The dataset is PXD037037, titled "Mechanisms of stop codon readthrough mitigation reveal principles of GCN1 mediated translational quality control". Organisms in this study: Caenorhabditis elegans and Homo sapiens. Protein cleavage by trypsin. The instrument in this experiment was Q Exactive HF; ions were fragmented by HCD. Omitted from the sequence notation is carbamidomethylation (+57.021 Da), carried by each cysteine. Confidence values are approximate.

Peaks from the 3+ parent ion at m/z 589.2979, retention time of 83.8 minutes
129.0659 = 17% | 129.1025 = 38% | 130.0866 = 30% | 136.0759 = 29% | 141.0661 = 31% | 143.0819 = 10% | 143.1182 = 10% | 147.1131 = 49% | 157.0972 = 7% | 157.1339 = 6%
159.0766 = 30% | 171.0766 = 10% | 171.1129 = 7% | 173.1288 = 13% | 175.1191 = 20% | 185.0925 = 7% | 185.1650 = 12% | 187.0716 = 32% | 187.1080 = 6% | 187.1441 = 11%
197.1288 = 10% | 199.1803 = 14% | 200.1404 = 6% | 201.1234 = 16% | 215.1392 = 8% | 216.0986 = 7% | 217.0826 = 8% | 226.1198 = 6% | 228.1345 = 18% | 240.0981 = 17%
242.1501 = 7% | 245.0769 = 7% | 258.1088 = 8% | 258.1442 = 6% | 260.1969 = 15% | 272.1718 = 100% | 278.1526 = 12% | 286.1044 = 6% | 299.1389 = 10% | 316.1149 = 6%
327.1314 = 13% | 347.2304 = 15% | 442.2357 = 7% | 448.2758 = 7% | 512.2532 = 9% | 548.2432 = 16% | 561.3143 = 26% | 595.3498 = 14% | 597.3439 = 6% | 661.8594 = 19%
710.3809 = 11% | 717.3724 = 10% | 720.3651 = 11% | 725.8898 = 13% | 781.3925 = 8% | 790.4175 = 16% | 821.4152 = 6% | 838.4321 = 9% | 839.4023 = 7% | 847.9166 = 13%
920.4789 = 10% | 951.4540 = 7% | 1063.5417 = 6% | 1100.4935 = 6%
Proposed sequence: ADEQSRQLQDFTSLK [high, 99%]
Explained intensity: 37% | Cleavages seen: 11 of 14 | Protein match: Myosin-4 (unc-54, P02566) | Organism: Caenorhabditis elegans | Order taken from the database: S5-L8
Interpreted peaks:
129.0659 = 17% = unassigned | 129.1025 = 38% = y1-18 | 130.0866 = 30% = y1-17 | 136.0759 = 29% = unassigned | 141.0661 = 31% = unassigned | 143.0819 = 10% = unassigned | 143.1182 = 10% = unassigned | 147.1131 = 49% = y1 | 157.0972 = 7% = unassigned | 157.1339 = 6% = unassigned
159.0766 = 30% = a2 | 171.0766 = 10% = unassigned | 171.1129 = 7% = unassigned | 173.1288 = 13% = unassigned | 175.1191 = 20% = unassigned | 185.0925 = 7% = unassigned | 185.1650 = 12% = unassigned | 187.0716 = 32% = b2 | 187.1080 = 6% = unassigned | 187.1441 = 11% = unassigned
197.1288 = 10% = unassigned | 199.1803 = 14% = unassigned | 200.1404 = 6% = unassigned | 201.1234 = 16% = unassigned | 215.1392 = 8% = unassigned | 216.0986 = 7% = unassigned | 217.0826 = 8% = unassigned | 226.1198 = 6% = unassigned | 228.1345 = 18% = unassigned | 240.0981 = 17% = unassigned
242.1501 = 7% = unassigned | 245.0769 = 7% = unassigned | 258.1088 = 8% = unassigned | 258.1442 = 6% = unassigned | 260.1969 = 15% = y2 | 272.1718 = 100% = unassigned | 278.1526 = 12% = unassigned | 286.1044 = 6% = unassigned | 299.1389 = 10% = unassigned | 316.1149 = 6% = b3
327.1314 = 13% = unassigned | 347.2304 = 15% = y3 | 442.2357 = 7% = unassigned | 448.2758 = 7% = y4 | 512.2532 = 9% = unassigned | 548.2432 = 16% = unassigned | 561.3143 = 26% = unassigned | 595.3498 = 14% = y5 | 597.3439 = 6% = unassigned | 661.8594 = 19% = y11^2+
710.3809 = 11% = y6 | 717.3724 = 10% = y12-17^2+ | 720.3651 = 11% = unassigned | 725.8898 = 13% = y12^2+ | 781.3925 = 8% = unassigned | 790.4175 = 16% = y13^2+ | 821.4152 = 6% = y7-17 | 838.4321 = 9% = y7 | 839.4023 = 7% = y14-17^2+ | 847.9166 = 13% = y14^2+
920.4789 = 10% = unassigned | 951.4540 = 7% = unassigned | 1063.5417 = 6% = unassigned | 1100.4935 = 6% = unassigned